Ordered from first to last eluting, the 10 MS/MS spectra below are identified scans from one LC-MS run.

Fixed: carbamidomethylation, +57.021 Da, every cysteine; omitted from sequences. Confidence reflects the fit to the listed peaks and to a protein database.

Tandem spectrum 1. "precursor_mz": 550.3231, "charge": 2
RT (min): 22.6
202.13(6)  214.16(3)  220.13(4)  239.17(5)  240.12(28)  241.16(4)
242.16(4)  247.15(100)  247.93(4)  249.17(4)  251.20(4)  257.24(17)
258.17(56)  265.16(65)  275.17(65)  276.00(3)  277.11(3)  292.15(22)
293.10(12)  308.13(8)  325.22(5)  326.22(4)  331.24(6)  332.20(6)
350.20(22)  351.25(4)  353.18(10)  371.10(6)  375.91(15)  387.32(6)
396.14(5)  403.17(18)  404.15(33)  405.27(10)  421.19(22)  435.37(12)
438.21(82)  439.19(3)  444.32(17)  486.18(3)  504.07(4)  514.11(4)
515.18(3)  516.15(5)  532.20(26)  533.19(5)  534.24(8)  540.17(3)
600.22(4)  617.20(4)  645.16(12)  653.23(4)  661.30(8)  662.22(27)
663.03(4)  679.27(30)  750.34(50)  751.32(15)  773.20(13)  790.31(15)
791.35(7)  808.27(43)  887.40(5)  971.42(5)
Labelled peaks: 332.20 [b3-H2O], 350.20 [b3], 351.25 [b3 isotope], 375.91 [y6^2], 435.37 [y7-H2O^2], 444.32 [y7^2], 540.17 [y4], 653.23 [y5], 750.34 [y6], 751.32 [y6 isotope], 887.40 [y7]
Peptide call: VLHPLIHDR
How sure: strong, 90%
Alternatives: -
Error: +1.7 ppm; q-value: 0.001

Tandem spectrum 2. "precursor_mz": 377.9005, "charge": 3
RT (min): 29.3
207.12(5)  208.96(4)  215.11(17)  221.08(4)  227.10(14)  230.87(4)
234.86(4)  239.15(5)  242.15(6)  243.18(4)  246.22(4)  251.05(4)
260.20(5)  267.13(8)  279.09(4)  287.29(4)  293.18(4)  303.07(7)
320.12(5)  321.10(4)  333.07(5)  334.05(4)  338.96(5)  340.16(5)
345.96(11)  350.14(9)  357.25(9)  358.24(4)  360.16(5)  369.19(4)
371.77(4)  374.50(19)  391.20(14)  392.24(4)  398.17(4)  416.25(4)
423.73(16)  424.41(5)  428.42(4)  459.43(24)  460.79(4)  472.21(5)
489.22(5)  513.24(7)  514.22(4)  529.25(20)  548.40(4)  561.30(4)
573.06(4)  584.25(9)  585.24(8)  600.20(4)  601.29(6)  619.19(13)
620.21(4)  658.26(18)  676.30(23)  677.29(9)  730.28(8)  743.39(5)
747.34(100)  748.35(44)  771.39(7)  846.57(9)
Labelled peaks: 215.11 [b2], 260.20 [y2], 357.25 [y3], 374.50 [y6^2], 423.73 [y7^2], 459.43 [y8^2], 513.24 [y4], 619.19 [b6], 620.21 [b6 isotope], 676.30 [y5], 677.29 [y5 isotope], 730.28 [y6-NH3], 747.34 [y6], 748.35 [y6 isotope], 846.57 [y7]
Peptide call: TIAVAYRPIK
How sure: very strong, 99%
Alternatives: -
Error: -1.3 ppm; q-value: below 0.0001

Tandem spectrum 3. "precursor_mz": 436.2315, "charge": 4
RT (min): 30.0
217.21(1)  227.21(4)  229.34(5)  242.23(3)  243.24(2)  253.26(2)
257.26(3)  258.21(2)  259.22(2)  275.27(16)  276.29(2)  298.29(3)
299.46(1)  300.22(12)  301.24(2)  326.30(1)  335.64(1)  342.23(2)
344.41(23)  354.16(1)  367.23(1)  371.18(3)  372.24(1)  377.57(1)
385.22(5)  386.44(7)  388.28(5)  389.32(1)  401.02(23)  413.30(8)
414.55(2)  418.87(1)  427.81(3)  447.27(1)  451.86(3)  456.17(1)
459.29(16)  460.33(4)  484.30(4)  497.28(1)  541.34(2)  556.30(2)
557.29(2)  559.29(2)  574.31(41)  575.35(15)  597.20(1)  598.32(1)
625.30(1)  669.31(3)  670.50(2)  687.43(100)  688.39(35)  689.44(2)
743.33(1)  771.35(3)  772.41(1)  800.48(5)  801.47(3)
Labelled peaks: 257.26 [y2-H2O], 275.27 [y2], 386.44 [y7^2], 771.35 [y7], 772.41 [y7 isotope]
Peptide call: EEIEPEIMPVKGDKK
How sure: very strong, 99%
Alternatives: -
Error: +0.1 ppm; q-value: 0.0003

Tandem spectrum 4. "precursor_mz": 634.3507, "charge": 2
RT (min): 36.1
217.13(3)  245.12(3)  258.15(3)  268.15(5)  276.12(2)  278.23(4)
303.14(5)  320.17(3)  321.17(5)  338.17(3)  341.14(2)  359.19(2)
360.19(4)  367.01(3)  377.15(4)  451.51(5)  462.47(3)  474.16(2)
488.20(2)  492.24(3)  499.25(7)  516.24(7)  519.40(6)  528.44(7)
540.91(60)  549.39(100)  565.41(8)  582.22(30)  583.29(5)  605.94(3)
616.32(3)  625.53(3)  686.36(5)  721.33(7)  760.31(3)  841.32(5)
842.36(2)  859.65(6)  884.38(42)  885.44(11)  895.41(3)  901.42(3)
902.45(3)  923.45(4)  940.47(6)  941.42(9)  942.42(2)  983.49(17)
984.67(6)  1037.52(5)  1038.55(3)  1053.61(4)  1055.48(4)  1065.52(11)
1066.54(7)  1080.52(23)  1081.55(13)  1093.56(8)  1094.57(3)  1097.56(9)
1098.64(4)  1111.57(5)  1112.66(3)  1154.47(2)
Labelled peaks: 268.15 [b3], 320.17 [y2-H2O], 321.17 [y2-NH3], 338.17 [y2], 549.39 [y8^2], 565.41 [y4-NH3], 582.22 [y4], 583.29 [y4 isotope], 686.36 [b6], 721.33 [y5-NH3], 884.38 [y6-NH3], 885.44 [y6-NH3 isotope], 901.42 [y6], 983.49 [y7-NH3], 984.67 [y7-NH3 isotope], 1065.52 [a9], 1080.52 [y8-NH3], 1081.55 [y8-NH3 isotope], 1093.56 [b9], 1094.57 [b9 isotope], 1097.56 [y8], 1098.64 [y8 isotope]
Peptide call: GIPVYRPFYR
How sure: very strong, 99%
Alternatives: -
Error: -0.4 ppm; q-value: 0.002

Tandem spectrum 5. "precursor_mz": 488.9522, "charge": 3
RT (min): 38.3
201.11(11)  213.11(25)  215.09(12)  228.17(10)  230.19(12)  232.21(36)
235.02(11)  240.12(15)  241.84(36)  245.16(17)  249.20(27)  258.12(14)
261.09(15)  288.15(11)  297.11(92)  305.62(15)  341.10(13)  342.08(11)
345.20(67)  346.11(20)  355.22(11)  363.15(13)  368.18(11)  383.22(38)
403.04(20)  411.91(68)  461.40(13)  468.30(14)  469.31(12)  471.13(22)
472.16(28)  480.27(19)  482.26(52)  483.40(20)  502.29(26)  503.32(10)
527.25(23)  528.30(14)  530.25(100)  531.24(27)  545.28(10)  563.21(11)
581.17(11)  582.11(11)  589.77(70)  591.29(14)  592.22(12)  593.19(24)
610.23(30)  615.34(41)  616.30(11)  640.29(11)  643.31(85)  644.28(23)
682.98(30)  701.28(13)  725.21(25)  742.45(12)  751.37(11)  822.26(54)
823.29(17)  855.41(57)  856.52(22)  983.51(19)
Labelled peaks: 232.21 [y2], 241.84 [y4^2], 305.62 [y5^2], 345.20 [y3], 355.22 [a3], 363.15 [y6^2], 383.22 [b3], 411.91 [y7^2 or b10^3], 468.30 [y8^2], 482.26 [y4], 483.40 [y4 isotope], 502.29 [a4], 530.25 [b4], 531.24 [b4 isotope], 593.19 [y5-NH3], 610.23 [y5], 643.31 [b5], 644.28 [b5 isotope], 725.21 [y6], 822.26 [y7], 823.29 [y7 isotope], 855.41 [b7], 856.52 [b7 isotope], 983.51 [b8]
Peptide call: RILFLPDQHLGR
How sure: very strong, 99%
Alternatives: -
Error: -0.9 ppm; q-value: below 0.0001

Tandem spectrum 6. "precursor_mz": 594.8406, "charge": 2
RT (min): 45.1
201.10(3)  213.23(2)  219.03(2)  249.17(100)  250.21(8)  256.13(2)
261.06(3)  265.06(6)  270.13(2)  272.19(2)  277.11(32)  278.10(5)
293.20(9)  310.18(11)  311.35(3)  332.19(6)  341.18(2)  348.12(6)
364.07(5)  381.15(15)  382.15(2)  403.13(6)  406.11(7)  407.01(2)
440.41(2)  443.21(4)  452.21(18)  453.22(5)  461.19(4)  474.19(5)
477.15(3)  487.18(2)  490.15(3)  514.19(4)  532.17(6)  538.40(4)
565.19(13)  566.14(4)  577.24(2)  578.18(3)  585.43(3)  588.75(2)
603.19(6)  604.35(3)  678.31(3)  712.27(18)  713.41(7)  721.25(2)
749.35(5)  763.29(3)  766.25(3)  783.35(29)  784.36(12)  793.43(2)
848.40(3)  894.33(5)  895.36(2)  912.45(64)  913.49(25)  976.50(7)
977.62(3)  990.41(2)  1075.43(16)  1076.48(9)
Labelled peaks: 213.23 [b2], 270.13 [b3], 272.19 [y2-H2O], 341.18 [b4], 440.41 [b5], 565.19 [y4], 566.14 [y4 isotope], 678.31 [y5], 749.35 [y6], 848.40 [y7], 976.50 [y9], 977.62 [y9 isotope]
Peptide call: VIGAVAIFQDR
How sure: strong, 90%
Alternatives: -
Error: +0.3 ppm; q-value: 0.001

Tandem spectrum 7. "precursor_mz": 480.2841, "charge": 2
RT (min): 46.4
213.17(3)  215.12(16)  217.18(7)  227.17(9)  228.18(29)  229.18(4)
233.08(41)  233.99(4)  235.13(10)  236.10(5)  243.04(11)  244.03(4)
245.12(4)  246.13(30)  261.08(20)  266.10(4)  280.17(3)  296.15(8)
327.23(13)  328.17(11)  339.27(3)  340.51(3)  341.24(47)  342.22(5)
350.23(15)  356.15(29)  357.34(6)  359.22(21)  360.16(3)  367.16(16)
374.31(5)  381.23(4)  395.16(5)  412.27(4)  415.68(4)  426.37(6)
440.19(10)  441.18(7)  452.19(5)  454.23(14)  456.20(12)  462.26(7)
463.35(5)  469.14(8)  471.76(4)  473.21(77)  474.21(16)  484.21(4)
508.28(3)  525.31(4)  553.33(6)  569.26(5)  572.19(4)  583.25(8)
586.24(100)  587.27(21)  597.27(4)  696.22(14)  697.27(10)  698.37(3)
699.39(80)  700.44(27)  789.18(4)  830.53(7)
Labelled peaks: 233.08 [a2], 243.04 [b2-H2O], 246.13 [y2], 261.08 [b2], 341.24 [y3-H2O], 350.23 [y6^2], 356.15 [b3-H2O], 357.34 [b3-H2O isotope], 359.22 [y3], 360.16 [y3 isotope], 415.68 [y7^2], 456.20 [y4-NH3], 469.14 [b4-H2O], 473.21 [y4], 474.21 [y4 isotope], 569.26 [y5-NH3], 583.25 [b5-H2O], 586.24 [y5], 587.27 [y5 isotope], 696.22 [b6-H2O], 699.39 [y6], 700.44 [y6 isotope], 830.53 [y7]
Peptide call: EMLLNLVK
How sure: very strong, 99%
Alternatives: -
Error: +1.6 ppm; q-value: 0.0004

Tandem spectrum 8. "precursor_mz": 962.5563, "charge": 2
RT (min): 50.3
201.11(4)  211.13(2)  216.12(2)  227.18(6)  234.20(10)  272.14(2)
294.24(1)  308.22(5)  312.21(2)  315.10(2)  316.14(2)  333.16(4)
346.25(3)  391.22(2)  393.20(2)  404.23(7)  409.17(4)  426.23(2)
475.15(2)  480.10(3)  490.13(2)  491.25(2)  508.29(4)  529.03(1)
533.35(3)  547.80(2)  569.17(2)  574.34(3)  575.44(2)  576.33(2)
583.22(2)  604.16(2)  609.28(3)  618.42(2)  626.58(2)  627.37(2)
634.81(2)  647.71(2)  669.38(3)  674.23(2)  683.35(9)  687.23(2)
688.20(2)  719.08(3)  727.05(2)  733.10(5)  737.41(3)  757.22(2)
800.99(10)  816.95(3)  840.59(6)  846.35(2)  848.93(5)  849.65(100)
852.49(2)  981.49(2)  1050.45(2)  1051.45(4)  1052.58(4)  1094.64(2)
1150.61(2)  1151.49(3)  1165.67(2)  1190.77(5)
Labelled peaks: 227.18 [b2], 234.20 [y2], 333.16 [y3], 404.23 [y4], 533.35 [y5], 800.99 [y15^2], 849.65 [y16^2]
Peptide call: LLPPLTVTKDEIAEAVSK
How sure: very strong, 99%
Alternatives: -
Error: +2.7 ppm; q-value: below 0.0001

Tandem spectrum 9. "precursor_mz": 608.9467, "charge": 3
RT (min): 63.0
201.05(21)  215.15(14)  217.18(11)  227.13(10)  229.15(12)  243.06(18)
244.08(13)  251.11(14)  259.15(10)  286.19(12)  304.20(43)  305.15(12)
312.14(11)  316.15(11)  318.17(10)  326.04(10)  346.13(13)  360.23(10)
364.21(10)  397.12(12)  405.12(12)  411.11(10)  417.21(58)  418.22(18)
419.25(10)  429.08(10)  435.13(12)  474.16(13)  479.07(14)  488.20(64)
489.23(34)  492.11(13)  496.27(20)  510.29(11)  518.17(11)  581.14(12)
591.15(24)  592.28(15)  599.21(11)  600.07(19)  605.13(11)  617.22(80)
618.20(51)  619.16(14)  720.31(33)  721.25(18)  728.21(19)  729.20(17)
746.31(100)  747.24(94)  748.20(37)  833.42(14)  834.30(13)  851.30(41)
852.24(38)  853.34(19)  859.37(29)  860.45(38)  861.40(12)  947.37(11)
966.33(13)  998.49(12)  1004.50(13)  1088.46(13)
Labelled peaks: 304.20 [y5^2], 474.16 [b5-H2O], 488.20 [b9^2], 492.11 [b5], 720.31 [y6], 721.25 [y6 isotope], 833.42 [y7-H2O], 851.30 [y7], 998.49 [y8]
Peptide call: SAMSDYTAFMITDMLK
How sure: strong, 90%
Alternatives: -
Error: +2.1 ppm; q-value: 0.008

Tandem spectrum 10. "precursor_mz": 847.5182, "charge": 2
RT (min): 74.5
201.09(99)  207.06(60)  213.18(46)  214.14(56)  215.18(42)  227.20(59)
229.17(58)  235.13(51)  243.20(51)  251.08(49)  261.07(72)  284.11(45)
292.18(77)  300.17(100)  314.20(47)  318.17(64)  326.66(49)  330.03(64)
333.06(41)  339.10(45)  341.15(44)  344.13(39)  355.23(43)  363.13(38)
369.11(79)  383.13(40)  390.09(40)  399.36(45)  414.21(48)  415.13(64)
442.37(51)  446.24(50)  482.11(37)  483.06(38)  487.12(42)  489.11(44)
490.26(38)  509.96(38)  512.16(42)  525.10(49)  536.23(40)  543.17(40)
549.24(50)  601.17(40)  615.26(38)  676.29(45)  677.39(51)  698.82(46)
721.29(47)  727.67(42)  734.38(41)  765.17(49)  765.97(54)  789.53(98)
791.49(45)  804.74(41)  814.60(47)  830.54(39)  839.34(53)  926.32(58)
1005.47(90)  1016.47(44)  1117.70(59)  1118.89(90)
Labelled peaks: 201.09 [b2], 300.17 [b3], 414.21 [b4], 677.39 [y6], 1117.70 [y10]
Peptide call: SIVNYIITLLAFAKK
How sure: strong, 90%
Alternatives: -
Error: +2.4 ppm; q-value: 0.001

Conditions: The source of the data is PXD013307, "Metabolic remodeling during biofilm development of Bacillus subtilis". Sampled organism(s): Bacillus subtilis subsp. subtilis NCIB 3610 = ATCC 6051 = DSM 10. Sample details: strain: NCIB 3610; material: pellicle biofilm cells; time: 28 h. Proteins were subjected to digestion with trypsin. Which fragmentation method? HCD. Expect fragment mass errors of up to 0.5 m/z.